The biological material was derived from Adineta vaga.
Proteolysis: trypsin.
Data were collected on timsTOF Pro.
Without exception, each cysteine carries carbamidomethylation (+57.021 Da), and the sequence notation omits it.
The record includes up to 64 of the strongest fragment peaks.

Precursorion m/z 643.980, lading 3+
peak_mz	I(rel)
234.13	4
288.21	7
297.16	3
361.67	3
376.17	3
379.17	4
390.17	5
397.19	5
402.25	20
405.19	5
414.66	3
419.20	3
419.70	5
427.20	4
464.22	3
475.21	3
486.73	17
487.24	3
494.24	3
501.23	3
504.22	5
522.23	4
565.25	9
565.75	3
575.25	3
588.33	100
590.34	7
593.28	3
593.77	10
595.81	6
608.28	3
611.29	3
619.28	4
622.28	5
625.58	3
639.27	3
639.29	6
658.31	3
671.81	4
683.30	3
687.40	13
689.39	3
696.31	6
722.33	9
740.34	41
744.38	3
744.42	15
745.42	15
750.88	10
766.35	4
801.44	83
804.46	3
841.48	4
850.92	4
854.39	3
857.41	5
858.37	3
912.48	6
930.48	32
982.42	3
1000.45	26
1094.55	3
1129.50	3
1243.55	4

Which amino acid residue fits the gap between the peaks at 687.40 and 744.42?
Gap: 57.02 | Match: glycine (G) | Residue mass: 57.02

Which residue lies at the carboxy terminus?
R, that is, arginine.

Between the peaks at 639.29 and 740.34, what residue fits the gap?
The separation is 101.05, consistent with threonine (T) at residue mass 101.05.

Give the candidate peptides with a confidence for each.
FAGPHETPYEGGVWNIR (confidence 99%)

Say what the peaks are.
288.21 -> y2, 361.67 -> b7-18(2+), 390.17 -> internal-PYE, 402.25 -> y3, 419.20 -> b8(2+), 565.25 -> b10(2+), 588.33 -> y4, 593.77 -> b11(2+), 595.81 -> y10(2+), 611.29 -> a6, 622.28 -> b12(2+), 639.29 -> b6, 671.81 -> b13(2+), 687.40 -> y5, 722.33 -> b7-18, 740.34 -> b7, 744.42 -> y6, 801.44 -> y7, 912.48 -> y8-18, 930.48 -> y8, 1000.45 -> b9, 1129.50 -> b10, 1243.55 -> b12